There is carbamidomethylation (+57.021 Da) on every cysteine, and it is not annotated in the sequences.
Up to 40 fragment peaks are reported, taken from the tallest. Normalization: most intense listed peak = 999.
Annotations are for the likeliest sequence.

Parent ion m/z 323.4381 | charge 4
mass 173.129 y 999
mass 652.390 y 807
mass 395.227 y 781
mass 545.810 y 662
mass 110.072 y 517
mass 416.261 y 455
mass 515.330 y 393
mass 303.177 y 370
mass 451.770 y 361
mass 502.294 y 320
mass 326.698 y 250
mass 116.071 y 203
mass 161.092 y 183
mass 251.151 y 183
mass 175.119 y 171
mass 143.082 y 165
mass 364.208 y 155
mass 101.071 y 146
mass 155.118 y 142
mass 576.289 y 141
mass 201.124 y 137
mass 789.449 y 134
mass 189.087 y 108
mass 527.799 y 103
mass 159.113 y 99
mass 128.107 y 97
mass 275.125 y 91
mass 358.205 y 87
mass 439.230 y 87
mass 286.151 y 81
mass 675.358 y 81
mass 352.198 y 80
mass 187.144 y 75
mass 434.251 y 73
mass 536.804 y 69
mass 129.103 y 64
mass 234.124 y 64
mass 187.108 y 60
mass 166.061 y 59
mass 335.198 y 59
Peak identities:
101.07	Q immonium
110.07	H immonium
159.11	internal VS-CO
161.09	internal ST-CO
173.13	a2
175.12	y1
187.11	internal VS
189.09	internal ST
201.12	b2
251.15	internal LH
275.13	internal HH
286.15	y2-NH3
303.18	y2
326.70	y5 2+
335.20	y8 3+
352.20	internal TLH
364.21	y9 3+
395.23	y6 2+
416.26	y3
439.23	internal STLH
451.77	y7 2+
515.33	y4
536.80	y9-H2O 2+
545.81	y9 2+
652.39	y5
789.45	y6
Call: TVSTLHHVLQR
ID confidence: 0.99
Mods: none
Chemical formula: C56H95N19O16
Monoisotopic mass: 1289.7204 Da
Precursor mass error: +2.2 ppm
Matched intensity: 82%
Cleavages seen: 9 of 10
Taxon: Homo sapiens
Measured neutral mass: 1289.723 Da
Residues whose order the peaks leave open: T1-V2

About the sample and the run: Origin (species): Homo sapiens. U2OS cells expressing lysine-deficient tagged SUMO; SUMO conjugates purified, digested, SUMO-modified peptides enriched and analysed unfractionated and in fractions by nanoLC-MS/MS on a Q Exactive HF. Sample details: strain: U2OS; material: cells; method: Q Exactive HF; fraction: F6. The protease here was trypsin. Fragmented using HCD.